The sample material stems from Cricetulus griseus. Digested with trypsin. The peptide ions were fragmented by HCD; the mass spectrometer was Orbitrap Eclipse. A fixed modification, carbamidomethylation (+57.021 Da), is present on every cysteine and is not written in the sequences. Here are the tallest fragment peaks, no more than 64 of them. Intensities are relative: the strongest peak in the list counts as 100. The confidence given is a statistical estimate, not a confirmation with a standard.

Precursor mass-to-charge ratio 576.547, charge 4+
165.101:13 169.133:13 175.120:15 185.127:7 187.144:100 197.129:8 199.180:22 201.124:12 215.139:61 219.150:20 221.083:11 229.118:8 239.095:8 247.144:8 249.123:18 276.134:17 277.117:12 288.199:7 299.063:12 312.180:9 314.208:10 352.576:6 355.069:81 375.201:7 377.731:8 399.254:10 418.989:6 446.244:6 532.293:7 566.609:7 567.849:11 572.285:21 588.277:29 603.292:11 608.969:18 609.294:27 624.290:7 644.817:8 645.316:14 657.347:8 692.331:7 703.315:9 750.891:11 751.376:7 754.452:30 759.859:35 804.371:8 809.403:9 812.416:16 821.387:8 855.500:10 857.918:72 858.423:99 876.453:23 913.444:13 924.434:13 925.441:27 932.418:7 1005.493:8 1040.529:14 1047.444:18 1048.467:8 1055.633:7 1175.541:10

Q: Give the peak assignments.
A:
175.120 → y(1)
312.180 → y(2)
703.315 → y(5)
804.371 → y(6)
932.418 → y(7)
1047.444 → y(8)
1175.541 → y(9)
588.277 → y(9)^2+
644.817 → y(10)^2+
759.859 → y(12)^2+
809.403 → y(13)^2+
857.918 → y(14)^2+
572.285 → y(14)^3+
215.139 → b(2)
314.208 → b(3)
913.444 → y(15)-NH3^2+
197.129 → b(2)-H2O
187.144 → a(2)
375.201 → internal VFQ
858.423 → y(14)^2+ 13C

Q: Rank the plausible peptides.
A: TLVFQPVTELKDQTDFEHR, probability 99%

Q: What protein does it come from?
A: ATP-dependent 6-phosphofructokinase (Pfkm, A0A061IK94), residues 788 to 806; number of other genes with the same peptide: 2.

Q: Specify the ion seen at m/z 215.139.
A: Peak at m/z 215.139, assigned b(2): the first 2 residues (TL), charge 1+.

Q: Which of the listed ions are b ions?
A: b2 and b3.